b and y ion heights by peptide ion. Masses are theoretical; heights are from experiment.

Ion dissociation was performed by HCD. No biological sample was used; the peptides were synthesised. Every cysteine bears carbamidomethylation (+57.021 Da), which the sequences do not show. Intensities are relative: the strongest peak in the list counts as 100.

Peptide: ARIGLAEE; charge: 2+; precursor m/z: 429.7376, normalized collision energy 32
148.060 82 y1
228.146 10 b2
277.103 3 y2
398.251 10 b4
511.335 60 b5
582.372 100 b6
711.415 68 b7

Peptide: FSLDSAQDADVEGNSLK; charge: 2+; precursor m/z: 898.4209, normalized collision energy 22
147.113 13 y1
235.108 24 b2
260.197 7 y2
347.229 17 y3
348.192 3 b3
461.272 7 y4
463.219 49 b4
518.293 50 y5
550.251 17 b5
621.288 21 b6
647.336 56 y6
667.315 3 y13^2+
724.829 7 y14^2+
746.404 28 y7
749.346 24 b7
781.371 58 y15^2+
824.887 11 y16^2+
861.431 57 y8
864.373 24 b8
932.468 48 y9
935.411 11 b9
1047.495 100 y10
1050.438 18 b10
1149.506 15 b11
1175.554 99 y11
1246.591 61 y12
1278.548 14 b12
1333.623 61 y13
1448.650 56 y14
1449.613 16 b14
1561.734 8 y15
1649.729 3 b16

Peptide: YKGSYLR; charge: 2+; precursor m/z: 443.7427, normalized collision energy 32
175.119 12 y1
288.203 1 y2
292.166 4 b2
362.211 11 y6^2+
451.266 2 y3
538.298 6 y4
595.320 100 y5
723.415 12 y6

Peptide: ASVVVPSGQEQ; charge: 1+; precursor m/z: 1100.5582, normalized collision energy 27
258.145 4 b3
357.213 20 b4
456.282 7 b5
461.199 1 y4
553.334 1 b6
645.284 100 y6
744.352 16 y7
825.446 2 b9
843.421 2 y8
954.489 2 b10

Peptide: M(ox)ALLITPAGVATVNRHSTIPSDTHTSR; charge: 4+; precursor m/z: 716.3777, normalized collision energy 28
175.119 13 y1
219.080 53 b2
332.164 87 b3
445.248 27 b4
450.712 27 y8^2+
558.332 7 b5
601.305 20 y5
659.380 7 b6
679.347 7 y19^3+
735.377 100 y21^3+
769.060 60 y22^3+
806.754 7 y23^3+
844.449 13 y24^3+
900.417 53 y8
904.954 20 y16^2+
940.472 33 y17^2+
990.006 7 y18^2+
1018.517 27 y19^2+
1054.036 20 y20^2+
1102.562 60 y21^2+
1153.086 13 y22^2+